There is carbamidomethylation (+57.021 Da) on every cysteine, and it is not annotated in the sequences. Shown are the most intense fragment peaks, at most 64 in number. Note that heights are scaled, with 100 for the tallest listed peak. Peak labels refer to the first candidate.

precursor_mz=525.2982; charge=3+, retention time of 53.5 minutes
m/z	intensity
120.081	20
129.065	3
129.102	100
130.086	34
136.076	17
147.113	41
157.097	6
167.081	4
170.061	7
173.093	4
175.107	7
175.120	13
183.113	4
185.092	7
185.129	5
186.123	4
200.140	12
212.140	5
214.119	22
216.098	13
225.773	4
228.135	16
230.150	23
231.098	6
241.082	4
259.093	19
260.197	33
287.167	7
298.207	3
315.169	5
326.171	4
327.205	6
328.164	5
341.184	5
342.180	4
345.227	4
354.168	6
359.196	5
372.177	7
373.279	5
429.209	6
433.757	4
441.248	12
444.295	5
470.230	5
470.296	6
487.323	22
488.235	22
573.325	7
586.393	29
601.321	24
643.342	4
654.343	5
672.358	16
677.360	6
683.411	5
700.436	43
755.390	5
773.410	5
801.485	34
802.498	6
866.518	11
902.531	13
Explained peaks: 147.11 y(1) | 260.20 y(2) | 373.28 y(3) | 487.32 y(4) | 586.39 y(5) | 700.44 y(6) | 801.49 y(7) | 902.53 y(8) | 230.15 b(2) | 359.20 b(3) | 488.24 b(4) | 601.32 b(5) | 672.36 b(6) | 773.41 b(7) | 129.10 y(1)-H2O | 130.09 y(1)-NH3 | 470.30 y(4)-NH3 | 683.41 y(6)-NH3 | 212.14 b(2)-H2O | 341.18 b(3)-H2O | 470.23 b(4)-H2O | 654.34 b(6)-H2O | 755.39 b(7)-H2O | 573.33 a(5) | 173.09 internal AT | 185.13 internal IA | 186.12 internal NV-CO | 200.14 internal NI-CO | 214.12 internal NV | 216.10 internal TN | 228.14 internal NI | 231.10 internal EE-CO | 241.08 internal EE-H2O | 259.09 internal EE | 315.17 internal TNV | 327.21 internal VNI | 328.16 internal NVN | 354.17 internal EEI-H2O | 372.18 internal EEI | 429.21 internal TNVN | 441.25 internal NVNI
Matches:
1. TKEEIATTNVNILK (confidence 0.99)
PTMs: none | Theoretical neutral mass: 1572.8723 Da | Error: +0.3 ppm | Cleavages seen: 12 of 13 | Protein match: Alcohol acyl transferase (AAT2, K4BF05) | Location: 2-15 | Taxon: Solanum lycopersicum

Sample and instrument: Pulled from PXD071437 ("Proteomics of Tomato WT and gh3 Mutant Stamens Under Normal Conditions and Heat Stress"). The material is from Solanum lycopersicum. Sample details: strain: Micro-Tom; material: stamens from 10 mm floral buds. Proteins were cut into peptides with trypsin. Source instrument: Q Exactive.